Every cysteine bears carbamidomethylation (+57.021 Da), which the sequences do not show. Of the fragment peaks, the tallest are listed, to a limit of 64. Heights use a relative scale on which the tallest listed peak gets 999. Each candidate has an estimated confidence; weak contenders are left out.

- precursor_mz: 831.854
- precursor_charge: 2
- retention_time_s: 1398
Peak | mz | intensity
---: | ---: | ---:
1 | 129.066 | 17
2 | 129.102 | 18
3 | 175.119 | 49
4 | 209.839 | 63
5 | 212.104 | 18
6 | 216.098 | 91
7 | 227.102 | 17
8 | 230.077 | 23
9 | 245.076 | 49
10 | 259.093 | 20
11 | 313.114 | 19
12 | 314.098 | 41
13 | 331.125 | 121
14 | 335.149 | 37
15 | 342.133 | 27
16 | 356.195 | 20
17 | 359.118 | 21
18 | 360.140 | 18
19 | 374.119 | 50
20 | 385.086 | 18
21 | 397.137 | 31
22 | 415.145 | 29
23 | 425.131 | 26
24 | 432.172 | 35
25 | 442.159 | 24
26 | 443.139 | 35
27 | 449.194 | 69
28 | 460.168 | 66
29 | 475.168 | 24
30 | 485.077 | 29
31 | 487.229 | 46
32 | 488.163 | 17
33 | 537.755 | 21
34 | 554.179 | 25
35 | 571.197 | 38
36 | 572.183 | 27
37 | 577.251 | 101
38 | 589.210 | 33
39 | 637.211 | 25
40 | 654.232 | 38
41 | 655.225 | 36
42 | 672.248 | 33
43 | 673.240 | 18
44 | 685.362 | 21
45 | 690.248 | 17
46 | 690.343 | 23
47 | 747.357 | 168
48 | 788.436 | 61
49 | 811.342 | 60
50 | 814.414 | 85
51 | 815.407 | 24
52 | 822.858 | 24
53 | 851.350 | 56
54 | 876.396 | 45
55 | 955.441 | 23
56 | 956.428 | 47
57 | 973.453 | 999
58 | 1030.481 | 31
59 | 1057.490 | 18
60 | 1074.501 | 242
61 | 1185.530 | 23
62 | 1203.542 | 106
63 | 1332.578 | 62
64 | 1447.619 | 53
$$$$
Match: TNDEETPEGLQNCR
Est. probability: 99%
Competing matches: none
Chemical formula: C64H103N21O29S
Calculated monoisotopic mass: 1661.6951 Da
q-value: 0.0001
Source protein: HEAT repeat-containing protein (TGGT1_229180, S7V226)
Protein positions: 338-351
Organism: Toxoplasma gondii
Precursor neutral mass: 1661.693 Da
Ion assignments:
973.453  y8
1074.501  y9
747.357  y6
331.125  b3
1203.542  y10
577.251  y4
216.098  b2
449.194  y3
460.168  b4
1332.578  y11
1447.619  y12
374.119  internal-DEE
175.119  y1
245.076  internal-DE
956.428  y8-NH3
487.229  y8^2+
876.396  y7
314.098  b3-NH3
571.197  b5-H2O
335.149  y2
443.139  b4-NH3
432.172  a4
589.210  b5
672.248  b6-H2O
572.183  b5-NH3
475.168  internal-DEET
442.159  b4-H2O
1185.530  y10-H2O
230.077  internal-ND
955.441  y8-H2O
359.118  internal-NDE
537.755  y9^2+
259.093  internal-EE
356.195  internal-LQN
313.114  b3-H2O
360.140  internal-EET
488.163  internal-NDEE
227.102  internal-PE

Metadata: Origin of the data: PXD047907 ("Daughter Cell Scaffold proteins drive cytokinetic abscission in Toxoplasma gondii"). This one is from Toxoplasma gondii GT1. The study characterises Daughter Cell Scaffold proteins (DCS1, DCS2, PP2A-B2/DCS3) needed for cytokinetic abscission in Toxoplasma gondii tachyzoites. HA-tagged auxin-degradable strains and the parental Tir1 strain were used in anti-HA co-immunoprecipitations, with input and bound fractions analysed by mass spectrometry to find interacting partners. Sample details: material: tachyzoites. Proteolysis: trypsin. Data acquired on Q Exactive.